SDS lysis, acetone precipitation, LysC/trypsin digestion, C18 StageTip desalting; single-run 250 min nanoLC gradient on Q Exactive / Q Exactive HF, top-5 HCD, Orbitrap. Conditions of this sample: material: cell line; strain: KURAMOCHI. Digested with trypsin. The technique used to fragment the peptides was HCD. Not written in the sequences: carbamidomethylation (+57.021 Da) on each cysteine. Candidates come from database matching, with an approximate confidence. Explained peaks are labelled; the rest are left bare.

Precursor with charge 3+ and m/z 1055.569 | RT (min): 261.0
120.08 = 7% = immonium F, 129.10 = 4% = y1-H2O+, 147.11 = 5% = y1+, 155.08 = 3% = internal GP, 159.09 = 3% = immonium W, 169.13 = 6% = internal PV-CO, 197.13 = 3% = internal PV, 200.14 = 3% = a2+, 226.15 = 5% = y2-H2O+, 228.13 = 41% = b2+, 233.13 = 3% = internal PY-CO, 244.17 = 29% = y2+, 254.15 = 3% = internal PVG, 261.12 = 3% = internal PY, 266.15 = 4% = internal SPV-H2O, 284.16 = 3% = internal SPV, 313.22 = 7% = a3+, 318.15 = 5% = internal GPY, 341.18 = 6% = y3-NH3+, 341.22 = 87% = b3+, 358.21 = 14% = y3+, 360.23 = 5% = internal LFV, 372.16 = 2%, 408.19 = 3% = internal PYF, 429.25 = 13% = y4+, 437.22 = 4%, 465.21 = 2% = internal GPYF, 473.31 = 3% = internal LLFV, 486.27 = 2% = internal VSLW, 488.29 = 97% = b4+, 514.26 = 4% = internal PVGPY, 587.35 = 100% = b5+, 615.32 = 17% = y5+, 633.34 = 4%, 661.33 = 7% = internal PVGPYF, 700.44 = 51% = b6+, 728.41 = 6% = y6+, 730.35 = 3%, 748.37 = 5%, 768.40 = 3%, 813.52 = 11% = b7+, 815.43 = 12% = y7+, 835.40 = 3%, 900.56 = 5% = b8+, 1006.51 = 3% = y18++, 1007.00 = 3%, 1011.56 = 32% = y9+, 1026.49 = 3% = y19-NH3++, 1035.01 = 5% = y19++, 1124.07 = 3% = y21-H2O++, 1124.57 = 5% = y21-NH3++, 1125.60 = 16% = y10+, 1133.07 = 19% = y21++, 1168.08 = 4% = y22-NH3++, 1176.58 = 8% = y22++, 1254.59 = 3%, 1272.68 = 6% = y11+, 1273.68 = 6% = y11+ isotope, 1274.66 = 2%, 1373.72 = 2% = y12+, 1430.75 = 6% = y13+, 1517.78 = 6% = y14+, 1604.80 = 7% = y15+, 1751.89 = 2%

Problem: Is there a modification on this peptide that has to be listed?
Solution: Yes, this peptide carries carbamylation on the N-terminus.

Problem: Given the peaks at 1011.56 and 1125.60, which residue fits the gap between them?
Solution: The gap is 114.04, which matches asparagine (N), residue mass 114.04.

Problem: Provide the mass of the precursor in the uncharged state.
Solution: M = (m/z − 1.00728) × 3 = 3163.685 Da.

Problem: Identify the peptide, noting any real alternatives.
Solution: [+43.0058]-ALLFVLLSPVGPYFSSGTFNPVSLWANPK (prob. 0.99)

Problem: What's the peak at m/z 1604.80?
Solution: m/z 1604.80 is assigned as y15+, that is, the last 15 residues (SSGTFNPVSLWANPK), charge 1+.

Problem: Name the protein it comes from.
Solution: Branched-chain-amino-acid aminotransferase, cytosolic (BCAT1, P54687), residues 181 to 209.

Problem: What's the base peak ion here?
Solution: The ion b5+ accounts for m/z 587.35: the first 5 residues (ALLFV), charge 1+.

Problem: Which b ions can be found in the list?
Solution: b2, b3, b4, b5, b6, b7 and b8.